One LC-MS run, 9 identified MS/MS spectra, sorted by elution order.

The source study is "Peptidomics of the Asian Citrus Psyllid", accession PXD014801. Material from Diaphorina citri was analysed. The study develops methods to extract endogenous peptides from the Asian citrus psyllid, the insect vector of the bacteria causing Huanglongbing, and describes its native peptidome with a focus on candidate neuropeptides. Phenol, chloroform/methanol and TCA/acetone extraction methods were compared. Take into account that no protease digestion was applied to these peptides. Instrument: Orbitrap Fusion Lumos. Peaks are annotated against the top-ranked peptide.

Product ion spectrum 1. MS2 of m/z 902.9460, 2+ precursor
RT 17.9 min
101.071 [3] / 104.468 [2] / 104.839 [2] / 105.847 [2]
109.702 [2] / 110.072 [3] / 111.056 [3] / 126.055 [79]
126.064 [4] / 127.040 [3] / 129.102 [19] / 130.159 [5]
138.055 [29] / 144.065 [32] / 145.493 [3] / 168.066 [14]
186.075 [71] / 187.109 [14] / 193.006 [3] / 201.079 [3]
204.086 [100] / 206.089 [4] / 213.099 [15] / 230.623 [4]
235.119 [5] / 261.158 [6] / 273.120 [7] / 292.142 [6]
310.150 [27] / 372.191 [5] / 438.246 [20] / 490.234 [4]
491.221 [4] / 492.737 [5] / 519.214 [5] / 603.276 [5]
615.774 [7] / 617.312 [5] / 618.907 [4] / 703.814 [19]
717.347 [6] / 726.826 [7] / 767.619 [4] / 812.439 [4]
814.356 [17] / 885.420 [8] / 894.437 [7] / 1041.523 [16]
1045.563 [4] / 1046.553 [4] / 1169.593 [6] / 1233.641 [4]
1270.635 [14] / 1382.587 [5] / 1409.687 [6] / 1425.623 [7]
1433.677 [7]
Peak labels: 101.07 is imm Q, 110.07 is imm H, 187.11 is b2, 213.10 is y2, 273.12 is internal-SGQ, 292.14 is y3-H2O, 310.15 is y3, 372.19 is b4, 438.25 is y4, 717.35 is y13^2+, 812.44 is y8, 894.44 is prec-NH3^2+, 1041.52 is y10, 1169.59 is y11, 1270.64 is y12, 1433.68 is y13
Candidates:
1. VSGQYTQTQTSSVKPHG, very strong
Chemical formula: C76H121N23O28 | Precursor mass error: +1.3 ppm | Order taken from the database: V1-S2, G3-Q4, T8-Q9, T10-V13, H16-G17

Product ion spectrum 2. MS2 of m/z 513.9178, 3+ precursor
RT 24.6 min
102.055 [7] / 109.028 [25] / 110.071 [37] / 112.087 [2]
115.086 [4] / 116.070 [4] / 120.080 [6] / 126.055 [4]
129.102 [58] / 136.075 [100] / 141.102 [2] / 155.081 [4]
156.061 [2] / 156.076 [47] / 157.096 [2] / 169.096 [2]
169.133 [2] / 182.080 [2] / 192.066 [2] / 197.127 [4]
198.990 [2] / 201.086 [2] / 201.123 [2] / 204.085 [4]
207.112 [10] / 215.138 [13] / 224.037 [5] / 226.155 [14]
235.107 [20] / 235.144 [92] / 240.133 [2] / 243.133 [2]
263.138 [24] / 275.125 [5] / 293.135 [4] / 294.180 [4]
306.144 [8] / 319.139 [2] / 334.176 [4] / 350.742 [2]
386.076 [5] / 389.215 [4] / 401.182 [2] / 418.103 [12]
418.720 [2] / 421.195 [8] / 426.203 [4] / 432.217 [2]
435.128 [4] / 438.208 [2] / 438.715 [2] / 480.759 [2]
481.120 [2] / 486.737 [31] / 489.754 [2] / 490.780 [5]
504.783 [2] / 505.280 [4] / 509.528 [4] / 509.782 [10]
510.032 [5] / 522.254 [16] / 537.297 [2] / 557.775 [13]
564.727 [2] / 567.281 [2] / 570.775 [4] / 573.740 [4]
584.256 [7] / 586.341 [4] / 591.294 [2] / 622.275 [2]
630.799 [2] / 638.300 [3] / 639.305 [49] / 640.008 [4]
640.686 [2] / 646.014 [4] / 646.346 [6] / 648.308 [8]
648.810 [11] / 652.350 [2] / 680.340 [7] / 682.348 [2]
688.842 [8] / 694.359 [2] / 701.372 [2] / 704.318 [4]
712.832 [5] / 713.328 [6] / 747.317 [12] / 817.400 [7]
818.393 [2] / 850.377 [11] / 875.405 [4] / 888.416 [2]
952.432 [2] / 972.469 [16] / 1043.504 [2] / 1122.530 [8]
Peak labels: 110.07 is imm H, 136.08 is imm Y, 141.10 is internal-AP-CO, 156.08 is y1, 169.10 is internal-AP, 207.11 is internal-YA-CO, 226.16 is internal-PK, 235.11 is internal-YA, 235.14 is a2, 240.13 is internal-AAP, 263.14 is b2, 275.13 is y2-H2O, 293.14 is y2, 306.14 is internal-YAA, 334.18 is internal-VYA, 389.22 is internal-PKY, 421.20 is y4, 426.20 is b3, 438.21 is y7^2+, 486.74 is y8^2+, 522.25 is y9^2+, 557.78 is y10^2+, 584.26 is y5, 630.80 is y11-NH3^2+, 639.31 is y11^2+, 680.34 is internal-PKYYGA, 688.84 is y12^2+, 747.32 is y6, 875.41 is y7, 972.47 is y8, 1043.50 is y9
Candidates:
1. YVYAAPKYYGAHH, very strong
Chemical formula: C75H98N18O18 | Precursor mass error: +0.6 ppm | Order taken from the database: G10-A11

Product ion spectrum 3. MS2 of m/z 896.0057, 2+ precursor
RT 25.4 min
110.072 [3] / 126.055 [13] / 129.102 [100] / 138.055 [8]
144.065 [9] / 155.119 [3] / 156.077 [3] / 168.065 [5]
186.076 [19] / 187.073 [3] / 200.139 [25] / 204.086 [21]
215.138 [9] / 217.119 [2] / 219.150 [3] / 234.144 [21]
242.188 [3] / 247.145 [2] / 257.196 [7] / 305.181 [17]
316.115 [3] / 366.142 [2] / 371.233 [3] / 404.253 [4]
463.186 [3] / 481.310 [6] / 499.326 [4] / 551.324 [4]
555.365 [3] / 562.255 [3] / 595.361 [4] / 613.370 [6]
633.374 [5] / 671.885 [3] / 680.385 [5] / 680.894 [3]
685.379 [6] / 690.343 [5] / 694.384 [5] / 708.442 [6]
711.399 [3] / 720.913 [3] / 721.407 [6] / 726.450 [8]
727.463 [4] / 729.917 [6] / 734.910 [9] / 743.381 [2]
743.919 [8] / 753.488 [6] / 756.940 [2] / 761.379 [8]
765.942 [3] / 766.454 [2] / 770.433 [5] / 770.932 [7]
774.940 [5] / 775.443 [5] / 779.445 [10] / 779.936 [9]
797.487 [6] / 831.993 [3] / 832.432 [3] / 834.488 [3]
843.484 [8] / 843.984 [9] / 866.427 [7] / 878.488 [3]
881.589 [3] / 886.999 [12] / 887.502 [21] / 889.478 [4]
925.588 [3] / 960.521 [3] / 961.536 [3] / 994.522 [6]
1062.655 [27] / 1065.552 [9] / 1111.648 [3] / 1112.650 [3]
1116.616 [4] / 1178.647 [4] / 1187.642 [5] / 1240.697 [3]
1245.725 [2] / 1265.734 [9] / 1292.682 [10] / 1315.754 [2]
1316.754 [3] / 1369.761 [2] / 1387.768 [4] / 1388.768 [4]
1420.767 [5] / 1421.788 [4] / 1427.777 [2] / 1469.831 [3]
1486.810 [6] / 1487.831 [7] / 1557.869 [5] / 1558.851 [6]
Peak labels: 215.14 is a2, 217.12 is y2-NH3, 234.14 is y2, 305.18 is y3, 316.12 is internal-GEE, 371.23 is b3, 404.25 is y4, 463.19 is internal-GEEF, 481.31 is b4-H2O, 499.33 is b4, 551.32 is y5, 595.36 is b5-H2O, 613.37 is b5, 685.38 is b12-H2O^2+, 694.38 is b12^2+, 708.44 is b6-H2O, 726.45 is b6, 734.91 is b13-H2O^2+, 743.92 is b13^2+, 765.94 is y14-H2O^2+, 770.43 is b14-H2O^2+, 770.93 is b14-NH3^2+, 774.94 is y14^2+, 775.44 is y14^2+ isotope, 779.45 is b14^2+, 797.49 is b7, 834.49 is b15-H2O^2+, 843.48 is b15^2+, 843.98 is b15^2+ isotope, 866.43 is y8, 887.00 is prec-H2O^2+, 887.50 is prec-NH3^2+, 925.59 is b8, 994.52 is y9, 1065.55 is y10, 1111.65 is b10, 1112.65 is b10 isotope, 1178.65 is y11, 1240.70 is b11, 1292.68 is y12, 1369.76 is b12-H2O, 1387.77 is b12, 1388.77 is b12 isotope, 1420.77 is y13, 1486.81 is b13, 1557.87 is b14
Candidates:
1. ELKKNIAKGEEFVAKS, very strong
Chemical formula: C80H135N21O25 | Precursor mass error: +1.7 ppm | Order taken from the database: E1-L2, G9-E10

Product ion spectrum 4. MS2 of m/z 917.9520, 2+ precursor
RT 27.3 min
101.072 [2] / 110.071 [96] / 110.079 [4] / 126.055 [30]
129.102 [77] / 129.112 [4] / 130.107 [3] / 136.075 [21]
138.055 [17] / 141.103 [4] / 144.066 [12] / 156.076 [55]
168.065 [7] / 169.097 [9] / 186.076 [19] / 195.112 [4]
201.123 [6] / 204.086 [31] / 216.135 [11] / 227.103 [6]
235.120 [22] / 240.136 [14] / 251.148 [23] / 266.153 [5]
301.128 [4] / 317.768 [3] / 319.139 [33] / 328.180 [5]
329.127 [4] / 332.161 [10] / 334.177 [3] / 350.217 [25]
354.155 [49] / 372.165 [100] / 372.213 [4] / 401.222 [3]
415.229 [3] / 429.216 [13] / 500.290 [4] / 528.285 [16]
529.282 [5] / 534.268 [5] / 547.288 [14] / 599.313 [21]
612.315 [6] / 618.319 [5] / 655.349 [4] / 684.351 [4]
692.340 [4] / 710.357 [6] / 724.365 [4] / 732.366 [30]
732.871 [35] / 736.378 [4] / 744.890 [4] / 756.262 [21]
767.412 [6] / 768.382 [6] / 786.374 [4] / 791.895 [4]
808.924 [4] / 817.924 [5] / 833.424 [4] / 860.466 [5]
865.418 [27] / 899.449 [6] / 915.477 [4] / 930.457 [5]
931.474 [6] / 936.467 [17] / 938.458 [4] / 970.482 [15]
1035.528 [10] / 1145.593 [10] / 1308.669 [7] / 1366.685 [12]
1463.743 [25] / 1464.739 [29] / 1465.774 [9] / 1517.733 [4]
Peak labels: 110.07 is imm H, 136.08 is imm Y, 141.10 is internal-PA-CO, 156.08 is y1, 169.10 is internal-PA, 195.11 is internal-PP, 216.14 is internal-SK, 235.12 is internal-HP, 240.14 is internal-APA, 301.13 is y2-H2O, 319.14 is y2, 332.16 is internal-PAY, 334.18 is internal-AYV, 354.16 is b3-H2O, 372.17 is b3, 429.22 is internal-PPAY, 528.29 is internal-PPAYV, 534.27 is y4, 547.29 is internal-PAYSK, 710.36 is internal-PAYSKY, 732.37 is y13^2+, 732.87 is y13^2+ isotope, 768.38 is y6, 791.90 is y14-H2O^2+, 865.42 is y7, 899.45 is b8, 936.47 is y8, 970.48 is b9, 1035.53 is y9, 1366.69 is y12, 1463.74 is y13, 1464.74 is y13 isotope
Candidates:
1. AYHPPAYVAPAYSKYH, very strong
Chemical formula: C89H119N21O22 | Precursor mass error: +3.0 ppm | Order taken from the database: A1-H3, P5-Y7, A11-Y12, S13-K14

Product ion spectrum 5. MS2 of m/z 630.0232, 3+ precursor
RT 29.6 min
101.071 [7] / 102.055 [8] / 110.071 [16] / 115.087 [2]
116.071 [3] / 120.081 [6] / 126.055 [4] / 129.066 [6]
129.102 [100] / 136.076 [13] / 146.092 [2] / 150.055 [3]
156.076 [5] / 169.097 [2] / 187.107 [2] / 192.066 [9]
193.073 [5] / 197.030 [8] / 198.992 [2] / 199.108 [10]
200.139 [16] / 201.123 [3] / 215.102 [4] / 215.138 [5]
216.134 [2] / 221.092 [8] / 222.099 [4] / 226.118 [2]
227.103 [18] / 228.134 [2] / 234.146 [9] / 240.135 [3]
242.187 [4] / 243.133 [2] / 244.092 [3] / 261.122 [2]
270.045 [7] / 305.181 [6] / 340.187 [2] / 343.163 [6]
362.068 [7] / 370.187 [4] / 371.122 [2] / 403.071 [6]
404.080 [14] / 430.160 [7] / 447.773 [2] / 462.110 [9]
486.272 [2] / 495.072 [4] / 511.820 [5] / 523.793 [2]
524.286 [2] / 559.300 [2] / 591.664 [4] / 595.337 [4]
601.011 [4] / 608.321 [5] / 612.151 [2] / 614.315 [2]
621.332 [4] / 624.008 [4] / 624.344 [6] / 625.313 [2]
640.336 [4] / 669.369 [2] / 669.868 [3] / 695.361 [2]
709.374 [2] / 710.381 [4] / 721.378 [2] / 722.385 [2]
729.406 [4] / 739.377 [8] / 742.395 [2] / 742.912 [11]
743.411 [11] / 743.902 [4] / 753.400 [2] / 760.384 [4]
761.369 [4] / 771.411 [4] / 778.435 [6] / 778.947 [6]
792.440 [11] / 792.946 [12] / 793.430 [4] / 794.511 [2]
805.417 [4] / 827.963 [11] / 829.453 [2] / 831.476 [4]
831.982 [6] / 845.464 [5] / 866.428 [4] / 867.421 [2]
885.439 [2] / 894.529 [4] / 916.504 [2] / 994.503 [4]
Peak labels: 102.06 is imm E, 120.08 is imm F, 199.11 is a2, 216.13 is y2-H2O, 227.10 is b2, 234.15 is y2, 305.18 is y3, 340.19 is b3, 447.77 is b8^2+, 511.82 is b9^2+, 524.29 is y10-H2O^2+, 624.01 is prec-H2O^3+, 624.34 is prec-NH3^3+, 669.37 is b12^2+, 669.87 is b12^2+ isotope, 742.91 is b13^2+, 743.41 is b13^2+ isotope, 792.44 is b14^2+, 792.95 is b14^2+ isotope, 827.96 is b15^2+, 831.48 is y15^2+, 831.98 is y15^2+ isotope, 866.43 is y8, 894.53 is b8, 994.50 is y9
Candidates:
1. PELKKNIAKGEEFVAKS, very strong
Chemical formula: C85H142N22O26 | Precursor mass error: +0.6 ppm | Order taken from the database: P1-E2, K4-A8, G10-E12, K16-S17

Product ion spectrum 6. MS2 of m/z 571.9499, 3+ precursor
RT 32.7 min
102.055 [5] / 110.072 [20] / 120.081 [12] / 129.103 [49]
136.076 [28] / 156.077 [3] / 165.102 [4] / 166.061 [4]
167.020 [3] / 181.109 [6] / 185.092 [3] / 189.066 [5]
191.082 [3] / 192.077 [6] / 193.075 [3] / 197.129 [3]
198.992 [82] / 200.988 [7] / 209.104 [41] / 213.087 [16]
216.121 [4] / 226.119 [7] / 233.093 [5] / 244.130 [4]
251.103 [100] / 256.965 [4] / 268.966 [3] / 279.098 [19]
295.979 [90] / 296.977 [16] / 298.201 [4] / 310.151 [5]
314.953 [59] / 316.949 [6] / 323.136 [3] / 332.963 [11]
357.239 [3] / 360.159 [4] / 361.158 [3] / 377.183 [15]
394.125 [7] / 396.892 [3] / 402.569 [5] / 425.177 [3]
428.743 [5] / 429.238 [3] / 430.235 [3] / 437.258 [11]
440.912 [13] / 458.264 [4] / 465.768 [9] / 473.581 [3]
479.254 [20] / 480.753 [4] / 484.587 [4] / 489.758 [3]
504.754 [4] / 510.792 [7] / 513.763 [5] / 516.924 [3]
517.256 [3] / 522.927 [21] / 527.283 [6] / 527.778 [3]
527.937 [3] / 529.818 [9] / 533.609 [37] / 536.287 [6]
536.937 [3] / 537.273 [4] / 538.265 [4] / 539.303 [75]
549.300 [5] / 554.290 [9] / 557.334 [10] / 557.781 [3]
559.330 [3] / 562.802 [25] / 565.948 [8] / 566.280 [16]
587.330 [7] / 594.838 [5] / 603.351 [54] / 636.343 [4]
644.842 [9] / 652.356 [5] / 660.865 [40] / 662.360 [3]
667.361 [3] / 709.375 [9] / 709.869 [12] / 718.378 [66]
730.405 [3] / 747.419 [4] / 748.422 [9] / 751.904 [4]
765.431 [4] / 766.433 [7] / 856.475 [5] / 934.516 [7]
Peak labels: 120.08 is imm F, 136.08 is imm Y, 251.10 is a2, 279.10 is b2, 394.13 is b3, 428.74 is y7-NH3^2+, 437.26 is y7^2+, 440.91 is y11^3+, 479.25 is y12^3+, 510.79 is y8^2+, 533.61 is y13^3+, 539.30 is y9^2+, 565.95 is prec-H2O^3+, 566.28 is prec-NH3^3+, 594.84 is y10-NH3^2+, 603.35 is y10^2+, 652.36 is y11-NH3^2+, 660.87 is y11^2+, 709.38 is y12-H2O^2+, 709.87 is y12-NH3^2+, 718.38 is y12^2+, 856.48 is y7-NH3
Candidates:
1. DYDDKGFPLGQRRF, strong
Chemical formula: C77H112N22O23 | Precursor mass error: +0.5 ppm | Order taken from the database: P8-F14

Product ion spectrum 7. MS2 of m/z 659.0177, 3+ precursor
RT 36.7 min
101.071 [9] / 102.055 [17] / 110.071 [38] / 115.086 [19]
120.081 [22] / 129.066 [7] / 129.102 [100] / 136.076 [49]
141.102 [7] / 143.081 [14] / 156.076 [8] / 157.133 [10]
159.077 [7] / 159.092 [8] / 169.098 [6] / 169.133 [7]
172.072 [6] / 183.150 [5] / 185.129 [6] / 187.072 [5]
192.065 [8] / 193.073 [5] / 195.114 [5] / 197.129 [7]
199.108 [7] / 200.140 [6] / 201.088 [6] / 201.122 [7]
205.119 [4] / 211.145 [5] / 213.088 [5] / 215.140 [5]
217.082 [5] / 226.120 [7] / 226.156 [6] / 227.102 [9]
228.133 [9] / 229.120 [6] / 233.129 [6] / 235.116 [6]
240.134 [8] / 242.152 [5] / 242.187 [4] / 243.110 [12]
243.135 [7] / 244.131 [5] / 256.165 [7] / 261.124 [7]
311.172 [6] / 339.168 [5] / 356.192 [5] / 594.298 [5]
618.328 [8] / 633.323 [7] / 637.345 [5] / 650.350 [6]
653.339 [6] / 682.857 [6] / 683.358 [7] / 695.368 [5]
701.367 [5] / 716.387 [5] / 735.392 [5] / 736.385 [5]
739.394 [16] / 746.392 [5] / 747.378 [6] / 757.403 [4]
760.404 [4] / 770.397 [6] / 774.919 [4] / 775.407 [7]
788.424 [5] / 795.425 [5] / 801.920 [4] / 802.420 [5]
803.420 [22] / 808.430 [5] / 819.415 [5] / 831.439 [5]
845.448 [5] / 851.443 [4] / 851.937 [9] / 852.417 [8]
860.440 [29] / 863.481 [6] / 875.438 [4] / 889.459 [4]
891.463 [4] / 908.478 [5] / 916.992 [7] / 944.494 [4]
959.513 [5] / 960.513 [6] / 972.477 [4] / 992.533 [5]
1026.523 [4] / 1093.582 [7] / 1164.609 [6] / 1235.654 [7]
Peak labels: 102.06 is imm E, 115.09 is a2, 143.08 is b2, 205.12 is y2, 226.12 is internal-AAT-H2O, 242.15 is internal-GAL, 243.11 is internal-NGA, 244.13 is internal-AAT, 256.17 is b3, 356.19 is internal-AING, 618.33 is y12^2+, 653.34 is prec-NH3^3+, 682.86 is y13^2+, 683.36 is y13^2+ isotope, 735.39 is y7, 739.39 is y14^2+, 774.92 is y15^2+, 803.42 is y16^2+, 851.44 is y17-H2O^2+, 851.94 is y17-NH3^2+, 860.44 is y17^2+, 863.48 is y8, 908.48 is y18-NH3^2+, 916.99 is y18^2+, 992.53 is y9, 1093.58 is y10, 1164.61 is y11, 1235.65 is y12
Candidates:
1. AAINGALEAATEKSKDLSSV, very strong
Chemical formula: C83H143N23O32 | Precursor mass error: +2.2 ppm | Order taken from the database: S14-S18, S19-V20

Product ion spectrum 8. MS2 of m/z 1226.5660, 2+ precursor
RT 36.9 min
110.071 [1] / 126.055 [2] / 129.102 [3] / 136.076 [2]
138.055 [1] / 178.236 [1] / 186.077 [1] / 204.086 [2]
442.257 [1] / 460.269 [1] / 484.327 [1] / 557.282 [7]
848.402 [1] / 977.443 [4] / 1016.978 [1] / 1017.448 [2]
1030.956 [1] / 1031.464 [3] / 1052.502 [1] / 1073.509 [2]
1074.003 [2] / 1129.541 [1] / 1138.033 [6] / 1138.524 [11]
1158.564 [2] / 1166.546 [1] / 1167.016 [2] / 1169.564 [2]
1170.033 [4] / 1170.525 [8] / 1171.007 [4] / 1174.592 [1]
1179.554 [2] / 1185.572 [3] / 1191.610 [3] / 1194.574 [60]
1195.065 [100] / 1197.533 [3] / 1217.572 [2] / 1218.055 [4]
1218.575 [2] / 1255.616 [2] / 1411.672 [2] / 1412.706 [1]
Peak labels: 136.08 is imm Y, 442.26 is b3, 484.33 is y4-CH4SO, 557.28 is b4, 848.40 is b7, 977.44 is b8, 1017.45 is b9-NH3, 1030.96 is b18^2+, 1031.46 is b18^2+ isotope, 1197.53 is b10, 1217.57 is prec-H2O^2+, 1218.06 is prec-NH3^2+, 1255.62 is y11
Candidates:
1. VWRDGAYEGYPSYGSSERLM[Oxidation]I, strong
Chemical formula: C109H158N28O35S | Precursor mass error: +0.4 ppm | Order taken from the database: V1-R3, G5-Y7, G9-Y10, P11-R18, L19-I21

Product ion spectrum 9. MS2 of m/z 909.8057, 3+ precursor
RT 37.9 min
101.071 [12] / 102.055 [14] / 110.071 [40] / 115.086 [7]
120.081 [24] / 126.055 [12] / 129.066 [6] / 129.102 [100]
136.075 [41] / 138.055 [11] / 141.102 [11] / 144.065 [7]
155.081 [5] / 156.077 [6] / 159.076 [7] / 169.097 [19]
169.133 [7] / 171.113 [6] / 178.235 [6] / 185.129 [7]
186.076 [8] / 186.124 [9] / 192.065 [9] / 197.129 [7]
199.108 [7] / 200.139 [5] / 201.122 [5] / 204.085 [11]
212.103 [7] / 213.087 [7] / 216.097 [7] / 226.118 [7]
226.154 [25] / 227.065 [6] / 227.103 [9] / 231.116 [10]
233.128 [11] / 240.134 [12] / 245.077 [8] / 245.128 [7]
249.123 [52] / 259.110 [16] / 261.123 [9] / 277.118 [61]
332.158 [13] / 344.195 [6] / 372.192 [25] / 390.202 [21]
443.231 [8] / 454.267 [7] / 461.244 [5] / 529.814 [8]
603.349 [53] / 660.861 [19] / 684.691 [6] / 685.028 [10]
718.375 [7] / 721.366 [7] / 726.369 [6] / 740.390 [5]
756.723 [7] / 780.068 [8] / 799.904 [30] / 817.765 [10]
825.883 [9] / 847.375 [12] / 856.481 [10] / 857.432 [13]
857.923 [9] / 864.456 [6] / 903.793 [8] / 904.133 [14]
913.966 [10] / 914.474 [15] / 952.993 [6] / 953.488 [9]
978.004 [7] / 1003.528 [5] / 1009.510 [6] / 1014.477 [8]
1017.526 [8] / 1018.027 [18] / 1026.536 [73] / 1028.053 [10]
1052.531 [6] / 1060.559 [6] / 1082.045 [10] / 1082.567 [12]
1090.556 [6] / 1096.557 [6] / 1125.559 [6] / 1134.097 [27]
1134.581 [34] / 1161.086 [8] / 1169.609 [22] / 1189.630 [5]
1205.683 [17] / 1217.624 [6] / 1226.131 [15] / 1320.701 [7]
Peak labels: 101.07 is imm Q, 102.06 is a1, 120.08 is imm F, 136.08 is imm Y, 159.08 is internal-AS, 171.11 is internal-LG, 185.13 is internal-LA, 186.12 is internal-KG, 216.10 is internal-SQ, 226.12 is internal-QP, 226.15 is internal-PK, 245.13 is internal-FP, 249.12 is a2, 259.11 is b2-H2O, 277.12 is b2, 372.19 is b3-H2O, 390.20 is b3, 443.23 is b4-H2O, 454.27 is internal-PKID, 461.24 is b4, 603.35 is y10^2+, 660.86 is y11^2+, 718.38 is y12^2+, 780.07 is y20^3+, 799.90 is y13^2+, 817.77 is y21^3+, 856.48 is y7-NH3, 857.43 is y14^2+, 903.79 is prec-H2O^3+, 904.13 is prec-NH3^3+, 913.97 is y15^2+, 914.47 is y15^2+ isotope, 978.00 is y16^2+, 1003.53 is y8-NH3, 1017.53 is y17-H2O^2+, 1018.03 is y17-NH3^2+, 1026.54 is y17^2+, 1052.53 is b19-H2O^2+, 1060.56 is y9-NH3, 1082.05 is y18-NH3^2+, 1090.56 is y18^2+, 1125.56 is b20^2+, 1134.10 is y19^2+, 1161.09 is y20-NH3^2+, 1169.61 is y20^2+, 1205.68 is y10, 1217.62 is y21-NH3^2+, 1226.13 is y21^2+, 1320.70 is y11
Candidates:
1. EFLASQPKIDYDDKGFPLGQRRF, very strong
Chemical formula: C125H187N33O36 | Precursor mass error: +5.0 ppm | Order taken from the database: E1-F2, K14-Q20, R21-F23